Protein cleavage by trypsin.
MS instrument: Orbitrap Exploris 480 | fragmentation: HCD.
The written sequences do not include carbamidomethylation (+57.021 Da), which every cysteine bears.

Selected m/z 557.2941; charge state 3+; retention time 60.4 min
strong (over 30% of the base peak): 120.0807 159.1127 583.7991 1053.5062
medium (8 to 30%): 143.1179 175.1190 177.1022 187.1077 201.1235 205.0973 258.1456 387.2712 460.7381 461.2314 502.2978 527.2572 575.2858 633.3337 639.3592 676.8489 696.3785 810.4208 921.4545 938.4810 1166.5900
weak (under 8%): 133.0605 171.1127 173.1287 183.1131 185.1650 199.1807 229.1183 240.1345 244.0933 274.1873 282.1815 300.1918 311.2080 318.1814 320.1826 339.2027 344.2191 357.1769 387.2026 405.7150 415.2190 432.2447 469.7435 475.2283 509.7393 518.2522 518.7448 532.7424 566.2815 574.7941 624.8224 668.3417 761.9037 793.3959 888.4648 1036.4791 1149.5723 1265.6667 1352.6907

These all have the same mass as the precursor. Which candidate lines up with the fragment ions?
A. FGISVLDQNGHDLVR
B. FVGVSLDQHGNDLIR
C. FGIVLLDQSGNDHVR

The answer is A. Matched b and y fragment ions: 22 for A, 2 for B and 7 for C.

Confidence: high
Peak labels:
ion	m/z
immonium F	120.0807
internal-GI-CO	143.1179
internal-SV-CO	159.1127
internal-GI	171.1127
internal-IS-CO	173.1287
y1	175.1190
a2	177.1022
internal-IS-H2O	183.1131
internal-SV	187.1077
internal-IS	201.1235
b2	205.0973
internal-LD	229.1183
internal-GIS-H2O	240.1345
internal-DQ	244.0933
internal-GIS	258.1456
y2	274.1873
internal-ISV-H2O	282.1815
internal-ISV	300.1918
b3	318.1814
y5²⁺	320.1826
internal-LDQ	357.1769
b4-H2O	387.2026
y3	387.2712
y7²⁺	405.7150
internal-SVLD	415.2190
y8-H2O²⁺	460.7381
y8-NH3²⁺	461.2314
y8²⁺	469.7435
y4	502.2978
y9-H2O²⁺	518.2522
y9-NH3²⁺	518.7448
y9²⁺	527.2572
y10-H2O²⁺	574.7941
y10-NH3²⁺	575.2858
y10²⁺	583.7991
y11-NH3²⁺	624.8224
y11²⁺	633.3337
y5	639.3592
y12-NH3²⁺	668.3417
y12²⁺	676.8489
y6	696.3785
y14²⁺	761.9037
y7-NH3	793.3959
y7	810.4208
y8-NH3	921.4545
y8	938.4810
y9-NH3	1036.4791
y9	1053.5062
y10-NH3	1149.5723
y10	1166.5900
y11	1265.6667
y12	1352.6907